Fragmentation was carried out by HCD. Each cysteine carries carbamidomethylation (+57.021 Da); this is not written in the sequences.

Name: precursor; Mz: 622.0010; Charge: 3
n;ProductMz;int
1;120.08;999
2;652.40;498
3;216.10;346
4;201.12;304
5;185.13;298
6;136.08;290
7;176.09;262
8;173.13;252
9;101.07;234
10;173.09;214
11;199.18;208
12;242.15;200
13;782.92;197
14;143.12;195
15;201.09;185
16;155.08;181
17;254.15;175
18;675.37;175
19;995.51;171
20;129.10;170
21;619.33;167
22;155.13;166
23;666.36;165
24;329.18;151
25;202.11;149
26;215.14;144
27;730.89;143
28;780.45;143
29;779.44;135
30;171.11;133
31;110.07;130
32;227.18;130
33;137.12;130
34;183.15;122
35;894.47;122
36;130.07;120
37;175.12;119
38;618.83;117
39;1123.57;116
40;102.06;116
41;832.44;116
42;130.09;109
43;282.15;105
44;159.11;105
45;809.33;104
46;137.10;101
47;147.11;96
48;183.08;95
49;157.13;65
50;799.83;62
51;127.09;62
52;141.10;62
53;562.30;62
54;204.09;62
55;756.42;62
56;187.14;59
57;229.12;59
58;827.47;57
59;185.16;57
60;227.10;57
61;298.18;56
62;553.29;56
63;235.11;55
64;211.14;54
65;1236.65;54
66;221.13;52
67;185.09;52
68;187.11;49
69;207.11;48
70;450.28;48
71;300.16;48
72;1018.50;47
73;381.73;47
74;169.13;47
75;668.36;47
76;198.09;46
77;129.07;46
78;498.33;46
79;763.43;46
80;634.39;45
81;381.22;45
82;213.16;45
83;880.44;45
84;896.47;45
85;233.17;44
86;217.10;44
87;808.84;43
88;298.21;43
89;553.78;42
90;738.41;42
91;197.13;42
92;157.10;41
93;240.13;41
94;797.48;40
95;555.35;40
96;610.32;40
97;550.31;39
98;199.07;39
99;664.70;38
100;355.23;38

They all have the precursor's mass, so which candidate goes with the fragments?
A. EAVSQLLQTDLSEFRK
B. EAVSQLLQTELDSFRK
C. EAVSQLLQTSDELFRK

Answer: A
b and y ions matched in the spectrum: 15 for A, 13 for B and 13 for C.

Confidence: confident
Peak assignments: immonium Q 101.07, a1 102.06, immonium F 120.08, y1-H2O 129.10, y1-NH3 130.09, y1 147.11, a2 173.09, b2-H2O 183.08, b2 201.09, b3-H2O 282.15, b3 300.16, internal-SQL 329.18, internal-QLL 355.23, y6-H2O^2 381.22, y3 450.28, y9-H2O^2 553.29, y9-NH3^2 553.78, y9^2 562.30, b6-H2O 610.32, y10^2 618.83, y10^2 iso1 619.33, y5 666.36, y11^2 675.37, y12-NH3^2 730.89, y6 779.44, y13^2 782.92, y14^2 832.44, y7 894.47, y8 995.51, y9 1123.57, y10 1236.65